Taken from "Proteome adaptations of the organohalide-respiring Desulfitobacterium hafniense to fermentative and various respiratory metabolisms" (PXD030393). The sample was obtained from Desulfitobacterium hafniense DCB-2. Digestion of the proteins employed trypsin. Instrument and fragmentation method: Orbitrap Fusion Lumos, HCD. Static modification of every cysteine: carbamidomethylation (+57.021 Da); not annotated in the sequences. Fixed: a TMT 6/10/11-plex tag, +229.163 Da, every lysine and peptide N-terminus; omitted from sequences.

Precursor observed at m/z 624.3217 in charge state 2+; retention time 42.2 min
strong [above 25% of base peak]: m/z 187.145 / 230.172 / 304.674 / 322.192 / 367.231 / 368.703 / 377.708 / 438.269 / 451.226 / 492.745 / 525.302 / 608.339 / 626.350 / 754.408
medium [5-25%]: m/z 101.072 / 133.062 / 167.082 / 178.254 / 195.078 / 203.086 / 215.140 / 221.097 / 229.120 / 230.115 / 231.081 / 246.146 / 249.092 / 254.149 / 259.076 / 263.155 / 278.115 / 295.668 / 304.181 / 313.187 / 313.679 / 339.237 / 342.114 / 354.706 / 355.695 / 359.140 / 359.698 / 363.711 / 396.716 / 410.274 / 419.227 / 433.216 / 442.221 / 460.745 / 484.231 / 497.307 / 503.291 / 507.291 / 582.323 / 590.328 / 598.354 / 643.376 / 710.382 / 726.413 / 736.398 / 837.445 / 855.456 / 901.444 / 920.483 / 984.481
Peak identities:
133.062  y1 +N
246.146  y2 +I
367.231  b1 +H
438.269  b2 +A
525.302  b3 +S
626.350  b4 +T
313.679  b4(2+)
754.408  b5 +Q
377.708  b5(2+)
901.444  b6 +M(ox)
451.226  b6(2+)
229.120  y2-NH3
507.291  b3-H2O
608.339  b4-H2O
304.674  b4-H2O(2+)
736.398  b5-H2O
368.703  b5-H2O(2+)
837.445  b6-CH4SO
442.221  b6-H2O(2+)
984.481  b7-H2O
492.745  b7-H2O(2+)
339.237  a1
410.274  a2
497.307  a3
598.354  a4
726.413  a5
187.145  int TI-CO
215.140  int TI
221.097  int M(ox)T-CO
230.115  int TQ
231.081  int M(ox)T-H2O
249.092  int M(ox)T
101.072  imm(Q)
230.172  intact tag
Plausible peptides:
1. HASTQM(ox)TIN | 99%
Mods: oxidation on M6
Elemental formula: C48[13C]4H87N14[15N]O18S
Share of listed intensity explained: 73%
Backbone bonds with an ion: 8 of 8
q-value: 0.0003
Source protein: Peptidase U32 (Dhaf_0229, B8G0M8)
Protein's organism: Desulfitobacterium hafniense
Observed mass: 1246.629 Da
Order not shown by the fragments: none